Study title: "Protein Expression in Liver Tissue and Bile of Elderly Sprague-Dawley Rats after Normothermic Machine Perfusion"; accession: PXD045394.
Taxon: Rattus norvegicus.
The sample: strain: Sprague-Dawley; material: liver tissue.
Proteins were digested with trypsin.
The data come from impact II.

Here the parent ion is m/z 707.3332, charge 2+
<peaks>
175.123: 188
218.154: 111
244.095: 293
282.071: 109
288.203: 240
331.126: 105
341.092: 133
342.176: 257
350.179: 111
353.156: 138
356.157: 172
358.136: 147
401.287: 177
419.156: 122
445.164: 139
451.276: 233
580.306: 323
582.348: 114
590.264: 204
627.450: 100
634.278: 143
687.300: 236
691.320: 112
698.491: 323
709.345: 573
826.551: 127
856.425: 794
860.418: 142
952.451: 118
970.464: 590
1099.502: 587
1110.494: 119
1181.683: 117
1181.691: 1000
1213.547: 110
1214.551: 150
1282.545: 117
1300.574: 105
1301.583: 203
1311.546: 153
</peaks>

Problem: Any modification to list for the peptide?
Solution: No, none to report.

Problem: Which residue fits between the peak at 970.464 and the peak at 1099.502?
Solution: gap=129.038; residue=glutamate (E); residue mass=129.043

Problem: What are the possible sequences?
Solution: LSNENFEEYLR [confident, 99%]

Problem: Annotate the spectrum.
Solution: 244.095 -> int(NE) | 288.203 -> y2 | 331.126 -> int(SNE) | 358.136 -> int(NEN) | 445.164 -> int(SNEN) | 580.306 -> y4 | 687.300 -> b6-18 | 709.345 -> y5 | 856.425 -> y6 | 952.451 -> y7-18 | 970.464 -> y7 | 1099.502 -> y8 | 1213.547 -> y9 | 1214.551 -> y9 isotope | 1282.545 -> y10-18 | 1300.574 -> y10

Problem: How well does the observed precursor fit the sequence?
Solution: Calculated m/z 707.3359 implies an error of -3.8 ppm.

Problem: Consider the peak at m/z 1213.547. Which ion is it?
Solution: m/z 1213.547: y9, the last 9 residues (NENFEEYLR), charge 1+.

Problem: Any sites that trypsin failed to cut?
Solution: It has none.